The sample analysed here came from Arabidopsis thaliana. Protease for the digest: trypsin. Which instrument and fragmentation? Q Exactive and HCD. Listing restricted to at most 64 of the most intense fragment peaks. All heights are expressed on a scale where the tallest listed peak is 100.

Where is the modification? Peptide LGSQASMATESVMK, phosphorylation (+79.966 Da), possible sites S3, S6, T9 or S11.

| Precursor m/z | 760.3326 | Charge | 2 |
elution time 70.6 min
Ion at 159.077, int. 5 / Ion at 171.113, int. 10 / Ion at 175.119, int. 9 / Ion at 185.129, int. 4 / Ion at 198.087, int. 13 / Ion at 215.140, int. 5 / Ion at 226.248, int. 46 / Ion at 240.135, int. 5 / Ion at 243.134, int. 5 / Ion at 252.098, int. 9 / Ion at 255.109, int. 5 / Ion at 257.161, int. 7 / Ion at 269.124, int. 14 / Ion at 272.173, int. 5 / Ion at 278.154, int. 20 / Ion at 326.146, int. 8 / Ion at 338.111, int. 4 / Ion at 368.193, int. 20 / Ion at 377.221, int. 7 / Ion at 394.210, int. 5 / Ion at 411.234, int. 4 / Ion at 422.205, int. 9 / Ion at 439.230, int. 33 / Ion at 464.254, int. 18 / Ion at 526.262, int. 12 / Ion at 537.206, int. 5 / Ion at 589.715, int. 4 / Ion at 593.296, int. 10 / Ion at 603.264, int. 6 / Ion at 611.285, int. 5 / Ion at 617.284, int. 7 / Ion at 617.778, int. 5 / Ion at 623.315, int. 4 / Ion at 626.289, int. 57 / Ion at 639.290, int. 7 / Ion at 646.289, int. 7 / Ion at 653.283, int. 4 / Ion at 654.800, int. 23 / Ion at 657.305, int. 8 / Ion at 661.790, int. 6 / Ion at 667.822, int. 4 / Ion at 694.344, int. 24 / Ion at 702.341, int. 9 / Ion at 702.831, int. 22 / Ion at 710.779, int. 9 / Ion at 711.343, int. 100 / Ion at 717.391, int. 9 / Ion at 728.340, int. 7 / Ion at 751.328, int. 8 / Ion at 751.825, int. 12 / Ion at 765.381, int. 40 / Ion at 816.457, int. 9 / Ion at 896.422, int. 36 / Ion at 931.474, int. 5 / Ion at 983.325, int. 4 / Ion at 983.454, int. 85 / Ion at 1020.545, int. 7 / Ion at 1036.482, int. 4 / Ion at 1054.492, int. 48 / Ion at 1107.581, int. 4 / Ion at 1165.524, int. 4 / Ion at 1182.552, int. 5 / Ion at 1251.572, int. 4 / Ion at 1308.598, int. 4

The modification is assigned to S3: LGS(ph)QASMATESVMK. The ion evidence from y9 at 983.454, y10 at 1054.492 and y11 at 1182.552 matches a modified S3 and not a modification on S6. ion(s): y7 at 765.381, y9 at 983.454 and y10 at 1054.492 | fits: S3 | does not fit: T9. On the basis of y7 at 765.381, y9 at 983.454 and y10 at 1054.492, the site that fits is S3, not S11.

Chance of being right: 99%
Ions assigned: 159.08 internal AS | 171.11 b2 | 240.14 b3-H3PO4 | 278.15 y2 | 338.11 b3 | 368.19 b4-H3PO4 | 377.22 y3 | 439.23 b5-H3PO4 | 464.25 y4 | 526.26 b6-H3PO4 | 537.21 b5 | 593.30 y5 | 626.29 y12-H3PO4 2+ | 654.80 y13-H3PO4 2+ | 657.31 b7-H3PO4 | 694.34 y6 | 711.34 prec-H3PO4 2+ | 728.34 b8-H3PO4 | 751.33 prec-H2O 2+ | 751.83 prec-H2O 2+ iso1 | 765.38 y7 | 896.42 y8 | 983.45 y9 | 1036.48 y10-H2O | 1054.49 y10 | 1165.52 y11-NH3 | 1182.55 y11 | 1251.57 y12-H3PO4 | 1308.60 y13-H3PO4